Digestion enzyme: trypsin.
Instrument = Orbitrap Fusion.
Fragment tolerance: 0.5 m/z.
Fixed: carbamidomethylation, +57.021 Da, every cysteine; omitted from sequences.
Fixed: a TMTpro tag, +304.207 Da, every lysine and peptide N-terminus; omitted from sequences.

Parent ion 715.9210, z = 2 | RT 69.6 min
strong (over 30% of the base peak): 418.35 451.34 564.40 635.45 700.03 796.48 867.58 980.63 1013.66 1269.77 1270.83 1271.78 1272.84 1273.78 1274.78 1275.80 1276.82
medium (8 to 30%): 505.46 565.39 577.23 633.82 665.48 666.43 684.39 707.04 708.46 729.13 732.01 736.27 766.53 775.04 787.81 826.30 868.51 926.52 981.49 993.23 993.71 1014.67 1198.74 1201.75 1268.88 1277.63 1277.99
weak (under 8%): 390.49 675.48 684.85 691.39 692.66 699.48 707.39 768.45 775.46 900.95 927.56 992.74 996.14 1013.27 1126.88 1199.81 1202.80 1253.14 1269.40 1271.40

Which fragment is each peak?
390.49 -> a1, 418.35 -> b1, 451.34 -> y1, 505.46 -> b2, 564.40 -> y2, 565.39 -> y2 iso1, 635.45 -> y3, 665.48 -> b3, 707.04 -> p-H2O 2+, 766.53 -> y4, 768.45 -> a4, 796.48 -> b4, 867.58 -> b5, 868.51 -> b5 iso1, 926.52 -> y5, 927.56 -> y5 iso1, 980.63 -> b6, 981.49 -> b6 iso1, 1013.66 -> y6, 1014.67 -> y6 iso1

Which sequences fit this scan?
LSCMAIK 99%

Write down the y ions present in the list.
y1, y2, y3, y4, y5 and y6.

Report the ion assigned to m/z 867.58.
m/z 867.58 represents b5, namely the first 5 residues (LSCMA), charge 1+.